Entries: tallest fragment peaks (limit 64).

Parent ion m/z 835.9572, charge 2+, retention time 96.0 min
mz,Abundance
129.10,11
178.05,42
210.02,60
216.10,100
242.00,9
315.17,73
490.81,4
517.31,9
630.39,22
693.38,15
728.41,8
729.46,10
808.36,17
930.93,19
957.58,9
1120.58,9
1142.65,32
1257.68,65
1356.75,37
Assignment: TNVVDGQEVVIVRDK (prob. 0.99)
Mass error: -0.0 ppm | Explained intensity: 68% | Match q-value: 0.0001 | From protein: Chemotaxis protein CheA (cheA, Q88EW4) | Protein positions: 641-655 | Species: Pseudomonas putida
Fragment assignments:
129.10 y1-H2O
216.10 b2
315.17 b3
517.31 y4
630.39 y5
728.41 y13++
729.46 y6
957.58 y8
1142.65 y10
1257.68 y11
1356.75 y12

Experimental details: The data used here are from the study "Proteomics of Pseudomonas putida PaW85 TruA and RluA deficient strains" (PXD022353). In terms of species, the sample is from Pseudomonas putida KT2440. Sample details: strain: PaW85 (KT2440 isogenic); material: whole cells; genotype: wild type; medium: M9 glucose + casamino acids; time: mid-log phase. Digested with trypsin. The peptides were measured on LTQ Orbitrap XL.